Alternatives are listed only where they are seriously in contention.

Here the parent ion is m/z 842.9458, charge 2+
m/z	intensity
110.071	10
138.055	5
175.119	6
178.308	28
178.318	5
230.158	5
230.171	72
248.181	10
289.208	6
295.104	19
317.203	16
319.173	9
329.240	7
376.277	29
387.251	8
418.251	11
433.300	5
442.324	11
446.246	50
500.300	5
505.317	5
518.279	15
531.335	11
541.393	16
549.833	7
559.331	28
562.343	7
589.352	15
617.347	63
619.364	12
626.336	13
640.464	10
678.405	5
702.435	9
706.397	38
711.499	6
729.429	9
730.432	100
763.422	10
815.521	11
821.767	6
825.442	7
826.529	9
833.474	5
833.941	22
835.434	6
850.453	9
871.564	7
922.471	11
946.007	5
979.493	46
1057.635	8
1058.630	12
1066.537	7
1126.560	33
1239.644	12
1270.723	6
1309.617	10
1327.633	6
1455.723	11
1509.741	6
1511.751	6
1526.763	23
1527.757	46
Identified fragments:
230.171  cleaved tag
446.246  b(2)
979.493  b(7)
706.397  b(4)
1126.560  y(9)
376.277  y(1)
559.331  b(3)
833.941  precursor-H2O++
317.203  b(1)
1239.644  y(10)
619.364  y(4)
922.471  y(7)
531.335  a(3)
418.251  a(2)
1309.617  b(11)
763.422  b(5)
850.453  b(6)
562.343  y(3)
1066.537  b(8)
289.208  a(1)
835.434  y(6)
678.405  a(4)
505.317  y(2)
Peptide call: [+229.1629]-SEIFGSESGGEK[+229.1629]
ID confidence: very strong
Modified residues: a TMT 6/10/11-plex tag on the N-terminus and a TMT 6/10/11-plex tag on K12
Matched intensity: 45%
Bond coverage: 11 of 11
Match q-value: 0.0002
Precursor neutral mass: 1683.877 Da
Order not shown by the fragments: none

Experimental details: The sample was taken from Arabidopsis thaliana. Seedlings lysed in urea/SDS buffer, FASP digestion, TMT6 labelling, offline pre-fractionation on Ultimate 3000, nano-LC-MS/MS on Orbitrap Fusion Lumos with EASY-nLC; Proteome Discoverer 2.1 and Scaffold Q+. Sample details: strain: Col-4; material: seedlings; genotype: wild type; medium: half-strength Murashige and Skoog, 1% sucrose, agar; fraction: 5. The protease here was trypsin. Which instrument and fragmentation? Orbitrap Fusion Lumos and HCD.